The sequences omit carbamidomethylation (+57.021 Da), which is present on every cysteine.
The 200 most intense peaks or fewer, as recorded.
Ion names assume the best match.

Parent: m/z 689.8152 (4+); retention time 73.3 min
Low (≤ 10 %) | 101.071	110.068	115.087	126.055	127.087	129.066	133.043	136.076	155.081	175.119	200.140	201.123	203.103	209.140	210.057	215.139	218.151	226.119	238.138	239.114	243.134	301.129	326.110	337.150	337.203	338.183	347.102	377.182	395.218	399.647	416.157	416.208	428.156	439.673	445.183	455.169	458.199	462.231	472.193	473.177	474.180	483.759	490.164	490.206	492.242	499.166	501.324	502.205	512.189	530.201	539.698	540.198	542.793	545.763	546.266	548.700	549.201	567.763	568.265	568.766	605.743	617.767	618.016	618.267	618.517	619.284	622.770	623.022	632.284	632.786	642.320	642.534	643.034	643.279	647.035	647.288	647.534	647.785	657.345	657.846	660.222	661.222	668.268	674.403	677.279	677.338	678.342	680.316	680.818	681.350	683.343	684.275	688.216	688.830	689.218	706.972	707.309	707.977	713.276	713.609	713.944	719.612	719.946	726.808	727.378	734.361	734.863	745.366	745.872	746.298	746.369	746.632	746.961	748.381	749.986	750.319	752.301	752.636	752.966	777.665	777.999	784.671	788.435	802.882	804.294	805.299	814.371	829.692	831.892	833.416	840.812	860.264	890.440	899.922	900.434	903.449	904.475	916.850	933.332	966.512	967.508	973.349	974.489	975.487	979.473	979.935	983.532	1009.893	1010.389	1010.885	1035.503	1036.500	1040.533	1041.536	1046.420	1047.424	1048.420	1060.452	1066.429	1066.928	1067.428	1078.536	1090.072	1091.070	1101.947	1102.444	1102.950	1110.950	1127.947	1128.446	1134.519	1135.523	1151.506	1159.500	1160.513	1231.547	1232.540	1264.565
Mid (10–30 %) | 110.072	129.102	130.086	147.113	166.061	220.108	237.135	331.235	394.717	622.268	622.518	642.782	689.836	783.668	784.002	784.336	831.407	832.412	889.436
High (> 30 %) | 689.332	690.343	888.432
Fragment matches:
* 147.11 = y1
* 784.00 = y20³⁺+i
* 783.67 = y20³⁺
* 110.07 = immonium H
* 784.34 = y20³⁺+2i
* 622.52 = y21⁴⁺+i
* 622.27 = y21⁴⁺
* 129.10 = y1-H2O
* 394.72 = y7²⁺
* 331.24 = y3
* 130.09 = y1-NH3
* 622.77 = y21⁴⁺+2i
* 218.15 = y2
* 647.04 = y22⁴⁺
* 338.18 = int. VHT
* 647.53 = y22⁴⁺+2i
* 647.29 = y22⁴⁺+i
* 784.67 = y20³⁺+3i
* 632.79 = y11²⁺+i
* 395.22 = y7²⁺+i
* 623.02 = y21⁴⁺+3i
* 647.79 = y22⁴⁺+3i
* 899.92 = y16²⁺
* 706.97 = y18³⁺
* 632.28 = y11²⁺
* 1134.52 = y10
* 707.31 = y18³⁺+i
* 1135.52 = y10+i
* 745.37 = y13²⁺
* 680.32 = y12-NH3²⁺
* 975.49 = y9+i
* 133.04 = immonium C(cam)
* 802.88 = y14²⁺
* 567.76 = y10²⁺
* 127.09 = b2-H2O²⁺
* 974.49 = y9
* 750.32 = y19³⁺+i
* 337.20 = y6²⁺
* 746.37 = y13²⁺+2i
* 200.14 = y2-H2O
* 749.99 = y19³⁺
* 979.94 = y17²⁺
* 903.45 = y8
* 201.12 = y2-NH3
* 680.82 = y12-NH3²⁺+i
* 458.20 = int. ADDR
* 745.87 = y13²⁺+i
* 347.10 = int. CAD
Peptide call: (carb)-KVHTECCHGDLLECADDRADLAK (99%)
Mods: carbamylation on the N-terminus
Molecular formula: C110H178N36O41S3
Calculated monoisotopic mass: 2755.2112 Da
Precursor error: +7.4 ppm
Backbone bonds with an ion: 18 of 22
Source protein: Albumin (ALB, P02768)
Protein's organism: Homo sapiens
Observed mass: 2755.232 Da
Order taken from the database: H8-G9, R18-D20

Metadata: Species sampled: Homo sapiens. The sample: material: stimulated saliva; extract: LysC and trypsin digest; method: nano-LC C18 reversed phase, Q Exactive HF, top12 DDA HCD. Fragmentation used: HCD.